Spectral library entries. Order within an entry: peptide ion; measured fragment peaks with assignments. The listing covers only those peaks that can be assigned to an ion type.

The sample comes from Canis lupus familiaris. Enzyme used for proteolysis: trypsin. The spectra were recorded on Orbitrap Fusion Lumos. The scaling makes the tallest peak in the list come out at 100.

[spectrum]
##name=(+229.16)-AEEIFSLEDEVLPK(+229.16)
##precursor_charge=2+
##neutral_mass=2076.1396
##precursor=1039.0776
230.170		48 <cleaved tag>
245.078		7 <internal ED>
273.212		9 <a1>
301.207		13 <b1>
359.250		3 <y1-NH3>
376.276		16 <y1>
402.256		7 <a2>
430.250		20 <b2>
473.329		100 <y2>
531.298		13 <a3>
559.294		43 <b3>
586.414		20 <y3>
644.383		7 <a4>
672.379		27 <b4>
685.480		4 <y4>
791.451		5 <a5>
814.532		7 <y5>
819.449		16 <b5>
888.469		13 <b6-H2O>
906.480		19 <b6>
1001.553		5 <b7-H2O>
1019.557		8 <b7>
1263.636		15 <b9>
1392.682		16 <b10>
1491.747		8 <b11>
1604.842		4 <b12>
Estimated confidence: 0.99

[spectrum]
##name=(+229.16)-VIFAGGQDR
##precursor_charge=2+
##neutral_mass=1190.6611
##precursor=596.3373
158.092		8 <y1-NH3>
175.119		52 <y1>
230.170		100 <cleaved tag>
273.119		7 <y2-NH3>
301.244		41 <a1>
329.238		45 <b1>
442.323		31 <b2>
589.391		29 <b3>
603.285		10 <y6>
660.427		19 <b4>
717.452		9 <b5>
750.355		24 <y7>
774.473		15 <b6>
846.410		7 <y8-NH3>
863.437		68 <y8>
Estimated confidence: 0.99

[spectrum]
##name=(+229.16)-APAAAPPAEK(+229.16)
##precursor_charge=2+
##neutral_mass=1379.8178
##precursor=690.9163
141.102		2 <internal PA-CO>
169.097		4 <internal PA>
195.113		1 <internal PP>
230.170		46 <cleaved tag>
240.135		10 <internal PAA>
266.150		3 <internal APP>
273.213		25 <a1>
301.208		45 <b1>
311.172		7 <internal PAAA>
337.187		2 <internal AAPP>
376.276		16 <y1>
385.735		14 <y5 2+>
395.194		5 <internal PPAE>
398.262		2 <b2>
408.224		3 <internal PAAAP>
441.302		3 <a3>
469.298		9 <b3>
487.309		1 <y2-H2O>
505.319		8 <y2>
576.357		5 <y3>
583.378		5 <a5>
611.372		31 <b5>
673.410		21 <y4>
708.423		2 <b6>
752.453		4 <y5-H2O>
770.462		100 <y5>
841.500		15 <y6>
912.536		5 <y7>
983.573		4 <y8>
1005.555		2 <b9>
1062.617		2 <y9-H2O>
1080.626		27 <y9>
Estimated confidence: 0.99

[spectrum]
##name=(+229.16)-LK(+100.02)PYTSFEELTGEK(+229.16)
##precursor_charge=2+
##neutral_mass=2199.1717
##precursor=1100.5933
230.170		100 <cleaved tag>
265.118		14 <internal YT>
315.260		32 <a1>
343.254		72 <b1>
376.275		51 <y1>
543.371		29 <a2>
562.339		47 <y3>
571.366		98 <b2>
663.391		32 <y4>
776.474		38 <y5>
831.480		25 <b4>
905.513		27 <y6>
1034.561		22 <y7>
1181.624		30 <y8>
1268.651		16 <y9>
1369.713		27 <y10>
1424.712		19 <b9>
1629.823		65 <y12>
Estimated confidence: 0.90

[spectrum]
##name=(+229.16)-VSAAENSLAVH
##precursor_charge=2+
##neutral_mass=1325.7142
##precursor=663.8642
110.071		22 <imm H>
156.076		100 <y1>
174.087		1 <internal NS-CO>
184.072		3 <internal NS-H2O>
202.082		2 <internal NS>
226.082		2 <internal EN-H2O>
230.170		20 <cleaved tag>
237.135		6 <y2-H2O>
244.093		2 <internal EN>
255.145		20 <y2>
301.244		7 <a1>
326.182		5 <y3>
329.239		12 <b1>
416.270		6 <b2>
459.314		2 <a3>
469.298		2 <b3-H2O>
487.308		18 <b3>
530.351		3 <a4>
558.346		30 <b4>
659.393		5 <a5>
687.388		39 <b5>
773.436		2 <a6>
801.431		32 <b6>
860.469		11 <a7>
870.453		51 <b7-H2O>
888.464		64 <b7>
973.555		10 <a8>
983.536		12 <b8-H2O>
1001.548		36 <b8>
1044.591		4 <a9>
1054.574		2 <b9-H2O>
1055.557		4 <b9-NH3>
1072.584		50 <b9>
1143.663		2 <a10>
1171.653		7 <b10>
Estimated confidence: 0.99

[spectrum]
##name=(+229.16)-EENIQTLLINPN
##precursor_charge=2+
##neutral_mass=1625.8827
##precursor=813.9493
133.061		11 <y1>
212.103		13 <y2-H2O>
230.113		100 <y2>
230.171		14 <cleaved tag>
344.156		13 <y3>
488.256		10 <b2>
574.309		8 <a3>
602.299		57 <b3>
687.388		16 <a4>
715.383		68 <b4>
843.442		48 <b5>
926.479		89 <b6-H2O>
944.490		64 <b6>
1029.580		10 <a7>
1039.562		26 <b7-H2O>
1057.573		54 <b7>
1170.657		36 <b8>
1283.738		10 <b9>
Estimated confidence: 0.99